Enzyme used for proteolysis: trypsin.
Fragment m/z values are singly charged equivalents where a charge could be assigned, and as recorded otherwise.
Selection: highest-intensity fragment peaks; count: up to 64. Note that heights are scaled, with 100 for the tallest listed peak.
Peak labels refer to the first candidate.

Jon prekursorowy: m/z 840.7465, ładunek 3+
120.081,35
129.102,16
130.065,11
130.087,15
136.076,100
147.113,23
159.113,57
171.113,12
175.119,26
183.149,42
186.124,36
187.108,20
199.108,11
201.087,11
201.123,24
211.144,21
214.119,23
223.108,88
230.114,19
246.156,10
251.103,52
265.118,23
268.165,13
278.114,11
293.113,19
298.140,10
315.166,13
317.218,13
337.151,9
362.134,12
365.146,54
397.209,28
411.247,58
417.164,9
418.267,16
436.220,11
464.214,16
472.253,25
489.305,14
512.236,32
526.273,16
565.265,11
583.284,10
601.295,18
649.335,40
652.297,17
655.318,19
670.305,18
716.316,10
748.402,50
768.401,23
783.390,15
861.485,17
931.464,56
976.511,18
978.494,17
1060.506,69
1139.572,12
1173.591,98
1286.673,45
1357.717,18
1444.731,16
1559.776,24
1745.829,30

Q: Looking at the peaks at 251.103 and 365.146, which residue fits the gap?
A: Here the gap is 114.043, a match for asparagine (N) with its residue mass of 114.043.

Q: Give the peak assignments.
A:
136.076  Imm-Y
171.113  int. LG
175.119  y1
183.149  int. PL-CO
186.124  int. NV-CO
199.108  int. TP
201.123  int. VT
211.144  int. PL
214.119  int. NV
223.108  a2
251.103  b2
265.118  int. EY-CO
268.165  int. PLG
278.114  int. YN
293.113  int. EY
315.166  int. NVT
337.151  a3
365.146  b3
397.209  int. PLGE
411.247  y3
436.220  a4
464.214  b4
512.236  int. PLGED
526.273  y4
565.265  b5
655.318  y5
768.401  y6
931.464  y7
978.494  y17(2+)
1060.506  y8
1173.591  y9
1286.673  y10
1357.717  y11
1559.776  y13
1745.829  y15

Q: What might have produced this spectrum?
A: SYNVTPLGEDSAIIEYLEDHVR
How sure: confident

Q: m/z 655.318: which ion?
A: The m/z 655.318 peak is y5, meaning the last 5 residues (EDHVR), charge 1+.

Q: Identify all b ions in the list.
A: b2, b3, b4 and b5.

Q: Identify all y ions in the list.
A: y1, y3, y4, y5, y6, y7, y8, y9, y10, y11, y13, y15 and y17.

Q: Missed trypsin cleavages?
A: Missed cleavages: none.